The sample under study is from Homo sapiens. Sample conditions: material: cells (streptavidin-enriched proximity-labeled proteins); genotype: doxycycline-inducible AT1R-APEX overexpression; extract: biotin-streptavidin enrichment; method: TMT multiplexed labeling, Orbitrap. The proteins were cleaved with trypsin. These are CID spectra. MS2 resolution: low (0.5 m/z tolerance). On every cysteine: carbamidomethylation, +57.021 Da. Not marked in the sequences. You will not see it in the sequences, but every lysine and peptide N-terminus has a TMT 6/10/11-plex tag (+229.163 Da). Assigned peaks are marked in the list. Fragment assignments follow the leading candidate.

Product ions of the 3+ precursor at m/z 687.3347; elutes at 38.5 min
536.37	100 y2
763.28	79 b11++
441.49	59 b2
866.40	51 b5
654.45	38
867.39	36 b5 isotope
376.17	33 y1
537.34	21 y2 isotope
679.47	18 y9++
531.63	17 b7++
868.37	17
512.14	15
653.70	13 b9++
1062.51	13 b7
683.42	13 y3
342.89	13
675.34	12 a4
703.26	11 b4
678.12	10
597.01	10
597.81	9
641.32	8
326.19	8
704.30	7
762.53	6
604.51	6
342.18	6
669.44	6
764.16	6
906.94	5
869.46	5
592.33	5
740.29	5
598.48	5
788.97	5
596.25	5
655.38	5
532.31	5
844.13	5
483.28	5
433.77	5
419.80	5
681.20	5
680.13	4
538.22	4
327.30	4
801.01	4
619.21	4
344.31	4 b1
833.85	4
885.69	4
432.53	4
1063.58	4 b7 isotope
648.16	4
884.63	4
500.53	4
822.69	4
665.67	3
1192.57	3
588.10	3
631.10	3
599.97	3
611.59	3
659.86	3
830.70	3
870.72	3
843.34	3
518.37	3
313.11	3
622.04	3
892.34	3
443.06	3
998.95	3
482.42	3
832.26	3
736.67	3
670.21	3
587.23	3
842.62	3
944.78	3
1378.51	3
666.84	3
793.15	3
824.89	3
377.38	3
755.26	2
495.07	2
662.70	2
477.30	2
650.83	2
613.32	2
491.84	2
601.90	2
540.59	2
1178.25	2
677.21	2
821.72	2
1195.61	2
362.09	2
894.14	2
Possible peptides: {"NPM(ox)DYPVEDAFCK": "98%"}
Elemental formula: C85[13C]8H140N18[15N]2O28S2
Theoretical neutral mass: 2058.9796 Da
Precursor mass error: +1.3 ppm
Matched intensity: 55%
Cleavages seen: 9 of 12
Protein match: Retinoic acid-induced protein 3 (GPRC5A, Q8NFJ5)
Residues: 273-285
Precursor neutral mass: 2058.982 Da